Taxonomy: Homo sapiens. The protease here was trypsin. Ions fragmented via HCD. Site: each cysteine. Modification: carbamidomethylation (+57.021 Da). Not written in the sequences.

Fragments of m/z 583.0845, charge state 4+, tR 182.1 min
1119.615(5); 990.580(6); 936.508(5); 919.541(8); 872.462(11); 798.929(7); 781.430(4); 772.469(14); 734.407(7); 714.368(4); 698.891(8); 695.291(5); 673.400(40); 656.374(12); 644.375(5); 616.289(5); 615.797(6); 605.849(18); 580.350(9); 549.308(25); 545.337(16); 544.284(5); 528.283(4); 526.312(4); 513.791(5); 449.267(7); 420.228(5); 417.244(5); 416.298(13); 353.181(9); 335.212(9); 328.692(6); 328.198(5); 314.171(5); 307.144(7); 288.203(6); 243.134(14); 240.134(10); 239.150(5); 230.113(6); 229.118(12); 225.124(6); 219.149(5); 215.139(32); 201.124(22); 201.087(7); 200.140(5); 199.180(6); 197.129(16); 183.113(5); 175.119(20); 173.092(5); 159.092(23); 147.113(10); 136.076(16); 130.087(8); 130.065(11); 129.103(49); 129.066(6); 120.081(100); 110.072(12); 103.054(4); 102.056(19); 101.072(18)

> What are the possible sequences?
ELQKVKEEIIEAFVQELRK
Certainty: almost certain
Next best: n/a

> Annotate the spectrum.
101.07 imm. Q, 102.06 a(1), 120.08 imm. F, 129.10 y(1)-H2O, 130.09 y(1)-NH3, 147.11 y(1), 173.09 internal EA-CO, 200.14 y(3)-NH3++, 201.09 internal EA, 215.14 a(2), 225.12 b(2)-H2O, 243.13 b(2), 314.17 internal IEA, 328.20 y(5)-H2O++, 328.69 y(5)-NH3++, 353.18 b(3)-H2O, 416.30 y(3), 449.27 y(11)+++, 545.34 y(4), 580.35 b(5)-H2O, 656.37 y(5)-NH3, 673.40 y(5), 772.47 y(6), 919.54 y(7), 990.58 y(8), 1119.62 y(9)

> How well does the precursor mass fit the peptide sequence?
Compared with the calculated m/z (583.0836), the error amounts to +1.5 ppm.

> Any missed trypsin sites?
3 missed: after K4, K6 and R18.

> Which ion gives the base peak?
m/z 120.081: imm. F, the immonium ion of phenylalanine.